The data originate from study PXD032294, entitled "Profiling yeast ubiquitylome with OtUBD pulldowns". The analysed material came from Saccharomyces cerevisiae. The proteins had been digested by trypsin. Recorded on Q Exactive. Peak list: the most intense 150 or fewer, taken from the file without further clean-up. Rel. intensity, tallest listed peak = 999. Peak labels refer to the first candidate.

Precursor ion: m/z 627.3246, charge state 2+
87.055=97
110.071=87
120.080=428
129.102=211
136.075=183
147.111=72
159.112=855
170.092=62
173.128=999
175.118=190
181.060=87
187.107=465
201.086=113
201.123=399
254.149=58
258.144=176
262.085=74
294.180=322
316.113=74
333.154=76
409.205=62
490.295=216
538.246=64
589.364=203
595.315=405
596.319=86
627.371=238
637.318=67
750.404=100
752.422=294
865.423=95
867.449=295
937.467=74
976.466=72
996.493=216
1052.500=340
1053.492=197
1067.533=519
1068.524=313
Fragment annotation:
m/z 175.118: y1+ +R
m/z 490.295: y4+ +TTL
m/z 589.364: y5+ +V
m/z 752.422: y6+ +Y
m/z 867.449: y7+ +D
m/z 996.493: y8+ +E
m/z 1067.533: y9+ +A
m/z 187.107: b2+ +SV
m/z 258.144: b3+ +A
m/z 159.112: a2+
m/z 173.128: internal-VT-CO
m/z 201.086: internal-AE
m/z 201.123: internal-VT
m/z 316.113: internal-AED
m/z 136.075: Imm-Y
Shortlist:
1. SVAEDYVTTLR (99%)
Error: +3.8 ppm
Explained intensity: 58%
Cleavages seen: 7 of 10
Protein: Cell morphogenesis protein PAG1 (TAO3, P40468)
Position in protein: 141-151
Taxon: Saccharomyces cerevisiae
Measured neutral mass: 1252.635 Da